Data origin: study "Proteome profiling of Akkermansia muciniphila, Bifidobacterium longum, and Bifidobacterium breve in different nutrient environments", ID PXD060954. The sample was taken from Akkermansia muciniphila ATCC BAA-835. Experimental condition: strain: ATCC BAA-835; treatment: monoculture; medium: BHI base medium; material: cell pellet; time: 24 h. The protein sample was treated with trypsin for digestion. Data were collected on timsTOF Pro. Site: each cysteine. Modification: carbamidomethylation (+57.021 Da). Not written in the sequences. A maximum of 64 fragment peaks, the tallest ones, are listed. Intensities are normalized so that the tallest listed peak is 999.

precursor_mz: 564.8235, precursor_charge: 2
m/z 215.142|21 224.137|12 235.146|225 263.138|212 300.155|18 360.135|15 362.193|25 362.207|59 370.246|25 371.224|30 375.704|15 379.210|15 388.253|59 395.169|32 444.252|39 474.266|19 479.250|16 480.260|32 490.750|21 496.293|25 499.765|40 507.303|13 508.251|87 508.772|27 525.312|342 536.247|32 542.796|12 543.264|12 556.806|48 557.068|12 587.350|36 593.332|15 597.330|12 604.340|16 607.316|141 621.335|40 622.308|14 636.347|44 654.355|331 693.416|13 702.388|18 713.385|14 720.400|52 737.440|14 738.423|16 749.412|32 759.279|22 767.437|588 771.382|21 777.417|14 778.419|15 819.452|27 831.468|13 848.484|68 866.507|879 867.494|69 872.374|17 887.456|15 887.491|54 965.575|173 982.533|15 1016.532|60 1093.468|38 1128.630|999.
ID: YVVIEHQLK
Estimated confidence: 99%
Modifications: none | Calculated monoisotopic mass: 1127.6339 Da | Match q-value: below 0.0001 | Protein: Peptidase M23 (Amuc_0465, B2UNJ1) | Protein positions: 128-136 | Taxon: Akkermansia muciniphila | Measured neutral mass: 1127.632 Da | Order taken from the database: Q7-L8
Fragment assignments:
m/z 215.142|21 [?] 224.137|12 [?] 235.146|225 [a2] 263.138|212 [b2] 300.155|18 [?] 360.135|15 [?] 362.193|25 [b6-H2O^2+] 362.207|59 [b3] 370.246|25 [y3-H2O] 371.224|30 [y3-NH3] 375.704|15 [?] 379.210|15 [int(HQL)] 388.253|59 [y3] 395.169|32 [int(EHQ)] 444.252|39 [?] 474.266|19 [?] 479.250|16 [?] 480.260|32 [?] 490.750|21 [?] 496.293|25 [?] 499.765|40 [?] 507.303|13 [y4-H2O] 508.251|87 [int(IEHQ)] 508.772|27 [?] 525.312|342 [y4] 536.247|32 [?] 542.796|12 [?] 543.264|12 [?] 556.806|48 [?] 557.068|12 [?] 587.350|36 [?] 593.332|15 [?] 597.330|12 [?] 604.340|16 [?] 607.316|141 [?] 621.335|40 [?] 622.308|14 [?] 636.347|44 [y5-H2O] 654.355|331 [y5] 693.416|13 [?] 702.388|18 [?] 713.385|14 [?] 720.400|52 [?] 737.440|14 [?] 738.423|16 [?] 749.412|32 [?] 759.279|22 [?] 767.437|588 [y6] 771.382|21 [?] 777.417|14 [?] 778.419|15 [?] 819.452|27 [?] 831.468|13 [?] 848.484|68 [?] 866.507|879 [y7] 867.494|69 [?] 872.374|17 [?] 887.456|15 [?] 887.491|54 [?] 965.575|173 [y8] 982.533|15 [b8] 1016.532|60 [?] 1093.468|38 [?] 1128.630|999 [p].
Looks chimeric with: IEGDKLDLAR, 2+, precursor 565.31. Ions: b3 300.16, y4 474.27, y5 587.35, b7 771.38, y8 887.49, y9 1016.53